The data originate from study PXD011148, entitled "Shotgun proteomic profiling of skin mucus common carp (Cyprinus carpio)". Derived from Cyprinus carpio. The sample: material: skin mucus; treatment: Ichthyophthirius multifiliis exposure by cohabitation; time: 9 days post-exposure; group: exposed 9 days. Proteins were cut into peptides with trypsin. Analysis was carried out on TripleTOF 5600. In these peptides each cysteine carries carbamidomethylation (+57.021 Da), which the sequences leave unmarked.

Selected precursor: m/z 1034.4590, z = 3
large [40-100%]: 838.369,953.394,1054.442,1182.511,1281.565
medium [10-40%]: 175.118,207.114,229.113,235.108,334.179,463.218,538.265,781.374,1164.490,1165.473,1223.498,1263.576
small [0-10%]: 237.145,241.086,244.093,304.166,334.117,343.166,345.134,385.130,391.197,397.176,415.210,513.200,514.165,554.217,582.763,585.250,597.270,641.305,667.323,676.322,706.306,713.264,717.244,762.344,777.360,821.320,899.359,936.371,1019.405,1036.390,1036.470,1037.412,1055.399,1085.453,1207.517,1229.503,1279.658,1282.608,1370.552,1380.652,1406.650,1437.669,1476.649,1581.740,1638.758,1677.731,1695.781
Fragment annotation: 175.12 (y1 +R), 304.17 (y2 +E), 391.20 (y3 +S), 538.27 (y4 +F), 838.37 (y7 +GNE), 953.39 (y8 +D), 1054.44 (y9 +T), 1182.51 (y10 +Q), 1281.57 (y11 +V), 641.31 (y11++), 1380.65 (y12 +V), 1437.67 (y13 +G), 1581.74 (y15 +SG), 1638.76 (y16 +G), 1695.78 (y17 +G), 235.11 (b2 +SF), 334.18 (b3 +V), 463.22 (b4 +E), 676.32 (b6 +VN), 1207.52 (b11), 936.37 (y8-NH3), 1037.41 (y9-NH3), 1164.49 (y10-H2O), 1165.47 (y10-NH3), 582.76 (y10-H2O++), 1263.58 (y11-H2O), 1476.65 (y14-H2O), 1677.73 (y17-H2O), 207.11 (a2), 244.09 (internal-NE), 343.17 (internal-EVN)
Leading candidate: SFVEVNEEGTDAQGGSGGVVQTDGNEFSER
Confidence in the match: 99%
PTMs: none
Formula: C127H193N37O54
Mass error: +1.9 ppm
Share of listed intensity explained: 76%
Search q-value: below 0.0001
Taxon: Cyprinus carpio
Precursor neutral mass: 3100.355 Da
Order not shown by the fragments: S1-F2, V5-N6, E7-D11, A12-Q13, S16-G17, G24-E26